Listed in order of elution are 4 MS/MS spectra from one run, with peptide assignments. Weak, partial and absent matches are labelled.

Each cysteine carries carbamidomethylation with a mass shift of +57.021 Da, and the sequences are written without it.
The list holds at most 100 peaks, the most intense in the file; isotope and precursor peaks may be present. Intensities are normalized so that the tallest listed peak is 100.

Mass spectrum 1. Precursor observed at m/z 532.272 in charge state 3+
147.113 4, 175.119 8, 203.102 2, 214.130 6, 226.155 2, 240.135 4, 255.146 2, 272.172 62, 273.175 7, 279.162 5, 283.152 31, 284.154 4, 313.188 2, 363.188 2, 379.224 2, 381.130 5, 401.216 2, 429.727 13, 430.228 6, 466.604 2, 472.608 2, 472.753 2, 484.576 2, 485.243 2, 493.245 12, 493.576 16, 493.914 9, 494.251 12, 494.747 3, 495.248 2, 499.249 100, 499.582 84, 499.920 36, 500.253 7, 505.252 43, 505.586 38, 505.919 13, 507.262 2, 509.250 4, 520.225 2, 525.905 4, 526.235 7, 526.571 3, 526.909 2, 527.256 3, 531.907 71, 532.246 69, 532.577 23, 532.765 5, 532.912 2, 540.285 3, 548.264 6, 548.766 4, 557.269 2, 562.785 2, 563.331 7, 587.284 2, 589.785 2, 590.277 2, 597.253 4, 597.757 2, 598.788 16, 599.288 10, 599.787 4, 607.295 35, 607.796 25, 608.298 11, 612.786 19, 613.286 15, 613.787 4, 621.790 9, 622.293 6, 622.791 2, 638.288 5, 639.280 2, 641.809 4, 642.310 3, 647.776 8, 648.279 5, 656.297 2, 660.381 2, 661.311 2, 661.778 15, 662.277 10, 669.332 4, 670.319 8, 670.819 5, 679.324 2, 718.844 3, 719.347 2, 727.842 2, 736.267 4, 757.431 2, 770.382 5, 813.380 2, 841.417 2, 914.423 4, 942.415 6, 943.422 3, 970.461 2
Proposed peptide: TEKPSKS(ph)PPPPPPR (confidence 80%); or TEKPS(ph)KSPPPPPPR (confidence 15%)
These differ only in where the modification sits.
Assignments (first sequence): 175.119 -> y1, 203.102 -> a2, 255.146 -> y2-NH3, 272.172 -> y2, 273.175 -> y2+i, 379.224 -> y7(2+), 563.331 -> y5, 660.381 -> y6, 757.431 -> y7

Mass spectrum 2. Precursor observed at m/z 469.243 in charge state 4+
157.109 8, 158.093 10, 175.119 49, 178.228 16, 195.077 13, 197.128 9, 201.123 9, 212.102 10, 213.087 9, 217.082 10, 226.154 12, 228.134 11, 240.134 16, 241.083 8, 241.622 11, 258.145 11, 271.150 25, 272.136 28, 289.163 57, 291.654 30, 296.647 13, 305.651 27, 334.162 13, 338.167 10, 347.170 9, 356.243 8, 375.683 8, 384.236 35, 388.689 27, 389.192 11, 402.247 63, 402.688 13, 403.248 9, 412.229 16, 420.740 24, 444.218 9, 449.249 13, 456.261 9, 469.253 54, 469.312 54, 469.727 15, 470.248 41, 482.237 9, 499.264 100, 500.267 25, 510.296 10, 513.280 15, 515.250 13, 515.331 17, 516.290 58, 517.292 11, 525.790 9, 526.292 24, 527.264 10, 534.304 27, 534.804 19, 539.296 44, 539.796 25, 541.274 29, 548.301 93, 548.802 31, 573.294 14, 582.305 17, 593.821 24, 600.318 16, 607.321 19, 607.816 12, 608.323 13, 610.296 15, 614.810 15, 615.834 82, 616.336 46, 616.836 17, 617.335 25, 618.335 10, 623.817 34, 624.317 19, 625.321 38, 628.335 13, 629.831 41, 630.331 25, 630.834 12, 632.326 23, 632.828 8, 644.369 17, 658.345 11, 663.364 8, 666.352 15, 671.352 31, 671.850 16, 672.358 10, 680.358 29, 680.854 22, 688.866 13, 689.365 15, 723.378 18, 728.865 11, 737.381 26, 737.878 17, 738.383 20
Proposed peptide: KQEELTDEEKEIINR (confidence 99%)
Mods: none
Assignments: 157.109 -> y1-H2O, 158.093 -> y1-NH3, 175.119 -> y1, 240.134 -> b2-NH3, 272.136 -> y2-NH3, 289.163 -> y2, 402.247 -> y3, 403.248 -> y3+i, 515.250 -> b4, 515.331 -> y4, 573.294 -> y9(2+), 614.810 -> y10-H2O(2+), 623.817 -> y10(2+), 624.317 -> y10(2+)+i, 625.321 -> precursor(3+), 628.335 -> b5, 644.369 -> y5, 671.352 -> y11-H2O(2+), 671.850 -> y11-H2O(2+)+i, 680.358 -> y11(2+), 680.854 -> y11(2+)+i
Probably co-isolated: RNLDIERPTYTNLNR/4 at m/z 469.50, with 271.150 -> b2, 384.236 -> b3, 499.264 -> b4, 516.290 -> y4, 617.335 -> y5

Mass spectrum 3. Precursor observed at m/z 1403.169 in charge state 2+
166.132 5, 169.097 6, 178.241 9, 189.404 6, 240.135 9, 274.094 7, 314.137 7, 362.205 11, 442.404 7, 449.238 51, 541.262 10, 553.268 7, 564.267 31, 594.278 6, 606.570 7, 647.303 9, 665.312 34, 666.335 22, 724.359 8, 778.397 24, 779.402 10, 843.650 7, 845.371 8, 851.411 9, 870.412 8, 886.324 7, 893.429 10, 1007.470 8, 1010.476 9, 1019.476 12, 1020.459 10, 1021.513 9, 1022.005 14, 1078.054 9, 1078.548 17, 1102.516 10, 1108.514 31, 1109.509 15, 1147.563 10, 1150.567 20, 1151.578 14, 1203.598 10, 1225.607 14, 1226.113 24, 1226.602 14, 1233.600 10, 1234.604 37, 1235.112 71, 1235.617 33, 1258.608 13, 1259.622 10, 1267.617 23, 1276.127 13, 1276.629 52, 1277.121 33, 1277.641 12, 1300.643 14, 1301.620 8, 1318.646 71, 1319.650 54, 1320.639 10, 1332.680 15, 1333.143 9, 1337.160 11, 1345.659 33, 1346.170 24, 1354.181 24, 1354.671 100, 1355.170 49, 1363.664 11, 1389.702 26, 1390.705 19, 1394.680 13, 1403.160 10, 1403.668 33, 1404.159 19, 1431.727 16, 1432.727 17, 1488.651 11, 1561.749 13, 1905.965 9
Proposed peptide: VGT(ph)PTDIHSEKELPITNDITDSSQK (confidence 75%); or VGTPT(ph)DIHSEKELPITNDITDSSQK (confidence 20%)
These differ only in where the modification sits.
Assignments (first sequence): 240.135 -> b3-H3PO4, 314.137 -> PTD internal, 362.205 -> y3, 449.238 -> y4, 541.262 -> PITND internal, 553.268 -> b6-H3PO4, 564.267 -> y5, 647.303 -> y6-H2O, 665.312 -> y6, 778.397 -> y7, 779.402 -> y7+i, 893.429 -> y8, 1007.470 -> y9, 1019.476 -> b10-H3PO4, 1021.513 -> y18(2+), 1078.054 -> y19(2+), 1078.548 -> y19(2+)+i, 1108.514 -> y10, 1109.509 -> y10+i, 1147.563 -> b11-H3PO4, 1203.598 -> y11-H2O, 1225.607 -> y22-H2O(2+), 1226.113 -> y22-NH3(2+), 1234.604 -> y22(2+), 1235.112 -> y22(2+)+i, 1235.617 -> y22(2+)+2i, 1276.127 -> y23-H3PO4(2+), 1276.629 -> b12-H3PO4, 1277.641 -> b12-H3PO4+i, 1300.643 -> y12-H2O, 1301.620 -> y12-NH3, 1318.646 -> y12, 1319.650 -> y12+i, 1354.181 -> precursor-H3PO4(2+), 1389.702 -> b13-H3PO4, 1390.705 -> b13-H3PO4+i, 1403.160 -> precursor(2+), 1403.668 -> precursor(2+)+i, 1404.159 -> precursor(2+)+2i, 1431.727 -> y13, 1432.727 -> y13+i

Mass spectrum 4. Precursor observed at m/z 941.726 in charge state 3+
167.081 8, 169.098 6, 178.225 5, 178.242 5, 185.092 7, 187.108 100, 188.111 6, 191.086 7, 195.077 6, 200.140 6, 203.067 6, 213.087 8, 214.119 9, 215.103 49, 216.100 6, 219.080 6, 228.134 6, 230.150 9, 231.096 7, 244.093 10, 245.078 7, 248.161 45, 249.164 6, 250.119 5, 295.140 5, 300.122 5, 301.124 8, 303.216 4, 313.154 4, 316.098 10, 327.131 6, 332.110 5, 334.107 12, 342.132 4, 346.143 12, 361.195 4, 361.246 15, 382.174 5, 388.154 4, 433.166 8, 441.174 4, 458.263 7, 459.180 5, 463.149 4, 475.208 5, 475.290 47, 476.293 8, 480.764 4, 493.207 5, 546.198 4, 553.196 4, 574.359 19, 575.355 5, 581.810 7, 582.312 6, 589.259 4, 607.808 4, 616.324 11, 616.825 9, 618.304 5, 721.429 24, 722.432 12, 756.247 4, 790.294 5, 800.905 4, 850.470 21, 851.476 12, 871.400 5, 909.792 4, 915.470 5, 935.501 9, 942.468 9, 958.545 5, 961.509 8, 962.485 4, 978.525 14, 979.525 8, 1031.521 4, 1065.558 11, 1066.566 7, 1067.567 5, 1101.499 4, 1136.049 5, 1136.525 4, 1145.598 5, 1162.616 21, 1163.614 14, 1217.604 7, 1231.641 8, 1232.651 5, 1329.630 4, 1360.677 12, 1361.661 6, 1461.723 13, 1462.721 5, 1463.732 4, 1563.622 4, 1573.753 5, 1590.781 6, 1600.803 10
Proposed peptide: DVMSDETNNEETES(ph)PSQEFVNITK (confidence 98%)
Mods: phosphorylation on S14
Assignments: 167.081 -> PS-H2O internal, 185.092 -> PS internal, 187.108 -> a2, 188.111 -> a2+i, 191.086 -> MS-CO internal, 200.140 -> NI-CO internal, 203.067 -> SD internal, 213.087 -> ET-H2O internal, 214.119 -> VN internal, 215.103 -> b2, 216.100 -> TN internal, 219.080 -> MS internal, 228.134 -> NI internal, 230.150 -> y2-H2O, 231.096 -> ET internal, 244.093 -> NE internal, 245.078 -> DE internal, 248.161 -> y2, 249.164 -> y2+i, 295.140 -> PSQ-H2O internal, 313.154 -> PSQ internal, 316.098 -> MSD-H2O internal, 332.110 -> SDE internal, 334.107 -> MSD internal, 346.143 -> b3, 361.246 -> y3, 458.263 -> y4-NH3, 463.149 -> MSDE internal, 475.290 -> y4, 476.293 -> y4+i, 480.764 -> y8-H2O(2+), 574.359 -> y5, 581.810 -> y10(2+), 582.312 -> y10(2+)+i, 616.324 -> y11-H3PO4(2+), 616.825 -> y11-H3PO4(2+)+i, 721.429 -> y6, 722.432 -> y6+i, 850.470 -> y7, 851.476 -> y7+i, 961.509 -> y8-NH3, 978.525 -> y8, 979.525 -> y8+i, 1065.558 -> y9, 1066.566 -> y9+i, 1067.567 -> y9+2i, 1145.598 -> y10-NH3, 1162.616 -> y10, 1163.614 -> y10+i, 1231.641 -> y11-H3PO4, 1232.651 -> y11-H3PO4+i, 1329.630 -> y11, 1360.677 -> y12-H3PO4, 1461.723 -> y13-H3PO4, 1462.721 -> y13-H3PO4+i, 1463.732 -> y13-H3PO4+2i, 1590.781 -> y14-H3PO4

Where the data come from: Organism of origin: Mus musculus. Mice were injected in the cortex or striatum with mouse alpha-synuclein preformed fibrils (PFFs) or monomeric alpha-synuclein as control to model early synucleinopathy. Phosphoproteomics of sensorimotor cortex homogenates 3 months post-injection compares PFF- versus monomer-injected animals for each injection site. Digestion was done with trypsin. Measured on Orbitrap Fusion Lumos (HCD).